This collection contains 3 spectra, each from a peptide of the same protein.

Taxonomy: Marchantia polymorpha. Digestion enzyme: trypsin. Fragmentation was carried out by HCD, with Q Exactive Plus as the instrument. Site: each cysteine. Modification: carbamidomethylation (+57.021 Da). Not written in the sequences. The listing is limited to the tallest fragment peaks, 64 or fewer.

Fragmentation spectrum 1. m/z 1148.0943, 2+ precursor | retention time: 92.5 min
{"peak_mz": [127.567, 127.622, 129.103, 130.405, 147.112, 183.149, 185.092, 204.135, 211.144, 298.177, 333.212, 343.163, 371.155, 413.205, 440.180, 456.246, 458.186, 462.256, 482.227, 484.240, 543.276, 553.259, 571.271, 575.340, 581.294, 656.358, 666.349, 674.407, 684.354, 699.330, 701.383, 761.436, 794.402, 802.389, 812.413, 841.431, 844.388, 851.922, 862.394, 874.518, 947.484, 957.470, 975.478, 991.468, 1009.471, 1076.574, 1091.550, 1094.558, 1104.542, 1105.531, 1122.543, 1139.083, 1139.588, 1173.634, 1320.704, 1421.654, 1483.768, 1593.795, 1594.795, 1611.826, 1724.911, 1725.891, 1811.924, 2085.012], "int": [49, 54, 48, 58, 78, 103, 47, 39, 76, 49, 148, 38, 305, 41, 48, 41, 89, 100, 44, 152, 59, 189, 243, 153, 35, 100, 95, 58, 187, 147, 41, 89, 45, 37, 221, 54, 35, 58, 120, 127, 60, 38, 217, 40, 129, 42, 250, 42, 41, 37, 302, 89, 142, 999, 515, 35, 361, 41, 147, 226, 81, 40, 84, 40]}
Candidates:
1. IPSGESIQYFPSDLSVLESVK [0.99]
Peak assignments: 129.103 is y1-H2O, 147.112 is y1, 183.149 is a2, 185.092 is int(PS), 211.144 is b2, 298.177 is b3, 333.212 is y3, 371.155 is int(PSGE), 413.205 is int(PSDL), 456.246 is a5, 458.186 is int(PSGES), 462.256 is y4, 484.240 is b5, 543.276 is a6, 553.259 is b6-H2O, 571.271 is b6, 575.340 is y5, 656.358 is a7, 666.349 is b7-H2O, 674.407 is y6, 684.354 is b7, 761.436 is y7, 794.402 is b8-H2O, 812.413 is b8, 874.518 is y8, 947.484 is a9, 957.470 is b9-H2O, 975.478 is b9, 1076.574 is y10, 1091.550 is y20²⁺, 1104.542 is b10-H2O, 1105.531 is b10-NH3, 1122.543 is b10, 1139.083 is precursor-H2O²⁺, 1139.588 is precursor-NH3²⁺, 1173.634 is y11, 1320.704 is y12, 1421.654 is b13, 1483.768 is y13, 1593.795 is y14-H2O, 1594.795 is y14-NH3, 1611.826 is y14, 1724.911 is y15, 1811.924 is y16, 2085.012 is y19

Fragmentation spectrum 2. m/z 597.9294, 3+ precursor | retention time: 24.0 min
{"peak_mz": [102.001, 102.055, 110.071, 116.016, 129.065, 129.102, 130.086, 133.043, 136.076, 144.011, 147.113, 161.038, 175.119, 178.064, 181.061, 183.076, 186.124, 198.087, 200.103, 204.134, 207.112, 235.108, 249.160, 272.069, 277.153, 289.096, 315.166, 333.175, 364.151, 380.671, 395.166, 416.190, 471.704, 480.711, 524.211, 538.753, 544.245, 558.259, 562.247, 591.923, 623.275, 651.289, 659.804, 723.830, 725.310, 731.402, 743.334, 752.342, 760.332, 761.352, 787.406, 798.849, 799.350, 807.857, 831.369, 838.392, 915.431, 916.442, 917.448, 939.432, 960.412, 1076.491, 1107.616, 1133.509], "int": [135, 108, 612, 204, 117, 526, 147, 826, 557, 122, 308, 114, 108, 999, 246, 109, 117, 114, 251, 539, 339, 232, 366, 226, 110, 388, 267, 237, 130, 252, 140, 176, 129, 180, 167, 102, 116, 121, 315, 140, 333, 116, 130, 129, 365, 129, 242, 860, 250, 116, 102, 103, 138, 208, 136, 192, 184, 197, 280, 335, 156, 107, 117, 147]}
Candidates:
1. CQGGANAGHTIYNDEGK [0.99]
Peak assignments: 102.055 is Imm-E, 110.071 is Imm-H, 129.065 is int(GA), 129.102 is y1-H2O, 130.086 is y1-NH3, 133.043 is a1, 136.076 is Imm-Y, 147.113 is y1, 186.124 is y2-H2O, 204.134 is y2, 249.160 is int(IY-CO), 272.069 is b2-NH3, 277.153 is int(IY), 289.096 is b2, 315.166 is y3-H2O, 333.175 is y3, 538.753 is y9²⁺, 558.259 is y10-H2O²⁺, 562.247 is y5, 591.923 is precursor-H2O³⁺, 651.289 is y12-NH3²⁺, 659.804 is y12²⁺, 723.830 is y14²⁺, 725.310 is y6, 743.334 is y15-H2O²⁺, 752.342 is y15²⁺, 807.857 is y16-NH3²⁺, 838.392 is y7, 939.432 is y8, 1076.491 is y9, 1133.509 is y10

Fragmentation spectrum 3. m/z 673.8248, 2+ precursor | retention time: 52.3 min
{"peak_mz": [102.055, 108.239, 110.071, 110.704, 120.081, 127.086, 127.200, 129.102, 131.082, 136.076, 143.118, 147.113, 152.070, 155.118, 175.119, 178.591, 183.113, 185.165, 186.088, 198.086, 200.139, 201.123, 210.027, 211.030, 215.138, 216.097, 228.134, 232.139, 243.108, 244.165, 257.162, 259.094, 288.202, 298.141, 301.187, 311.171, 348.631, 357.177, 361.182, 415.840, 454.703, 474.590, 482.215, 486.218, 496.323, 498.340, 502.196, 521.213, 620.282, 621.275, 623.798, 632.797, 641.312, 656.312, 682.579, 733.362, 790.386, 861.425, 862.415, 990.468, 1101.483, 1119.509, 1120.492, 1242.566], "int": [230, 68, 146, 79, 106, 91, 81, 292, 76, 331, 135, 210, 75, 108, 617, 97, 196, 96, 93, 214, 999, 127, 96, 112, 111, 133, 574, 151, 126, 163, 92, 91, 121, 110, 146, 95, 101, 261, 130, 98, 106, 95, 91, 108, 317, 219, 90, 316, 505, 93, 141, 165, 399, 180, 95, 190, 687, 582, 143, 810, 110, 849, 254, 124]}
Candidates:
1. NLEEAGIVCEGR [0.99]
Peak assignments: 102.055 is Imm-E, 175.119 is y1, 200.139 is a2, 228.134 is b2, 232.139 is y2, 259.094 is int(EE), 357.177 is b3, 361.182 is y3, 486.218 is b4, 521.213 is y4, 620.282 is y5, 733.362 is y6, 790.386 is y7, 861.425 is y8, 990.468 is y9, 1119.509 is y10

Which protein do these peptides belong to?
Adenylosuccinate synthetase, chloroplastic (PURA, A0A176VFQ6).

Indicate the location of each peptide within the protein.
CQGGANAGHTIYNDEGK (126-142), NLEEAGIVCEGR (179-190), IPSGESIQYFPSDLSVLESVK (439-459).

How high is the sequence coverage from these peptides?
50/516 residues (10%).